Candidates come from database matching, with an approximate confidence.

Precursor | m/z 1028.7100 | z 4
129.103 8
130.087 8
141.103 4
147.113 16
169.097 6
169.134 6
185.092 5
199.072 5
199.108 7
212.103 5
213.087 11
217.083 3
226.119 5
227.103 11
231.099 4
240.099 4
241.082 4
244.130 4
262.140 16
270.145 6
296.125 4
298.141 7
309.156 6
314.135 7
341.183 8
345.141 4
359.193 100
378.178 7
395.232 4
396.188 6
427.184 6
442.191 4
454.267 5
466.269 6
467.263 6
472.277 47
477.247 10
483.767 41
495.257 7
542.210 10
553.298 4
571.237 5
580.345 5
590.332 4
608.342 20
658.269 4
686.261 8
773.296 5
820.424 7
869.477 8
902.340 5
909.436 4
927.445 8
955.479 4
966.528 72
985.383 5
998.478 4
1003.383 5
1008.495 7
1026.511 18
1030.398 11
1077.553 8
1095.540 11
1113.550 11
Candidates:
1. APTPVSASSEVSPESQ(+0.98)EDSETPAEEDSGSEQPPNSVLPDK - tentative
2. APTPVSASSEVSPESQEDSETPAEEDSGSEQPPNSVLPDK as its M+1 isotope - doubtful
3. APTPVSASSEVSPESQEDSETPAEEDSGSEQ(+0.98)PPNSVLPDK - doubtful
Organism: Homo sapiens
Assigned peaks (first sequence):
147.113 → y1 +K
262.140 → y2 +D
359.193 → y3 +P
472.277 → y4 +L
869.477 → y8
966.528 → y9 +P
483.767 → y9++
169.097 → b2 +AP
270.145 → b3 +T
466.269 → b5 +PV
553.298 → b6 +S
927.445 → b10
1026.511 → b11 +V
1113.550 → b12 +S
129.103 → y1-H2O
130.087 → y1-NH3
244.130 → y2-H2O
341.183 → y3-H2O
454.267 → y4-H2O
1077.553 → y10-NH3
909.436 → b10-H2O
1008.495 → b11-H2O
1095.540 → b12-H2O
141.103 → a2
185.092 → int(SP)
199.072 → int(SE-H2O)
199.108 → int(PT)
212.103 → int(PN)
213.087 → int(PD)
217.083 → int(SE)
226.119 → int(QP)
227.103 → int(PE)
231.099 → int(ET)
296.125 → int(SPE-H2O)
298.141 → int(PAE)
309.156 → int(PPN)
314.135 → int(SPE)
345.141 → int(SEQ)
395.232 → int(PTPV)
396.188 → int(PPNS)
427.184 → int(PAEE)
442.191 → int(SEQP)
495.257 → int(PPNSV)
542.210 → int(PAEED)
608.342 → int(PPNSVL)

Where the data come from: The sample was taken from Homo sapiens. The digestion used trypsin. Frag. method: HCD.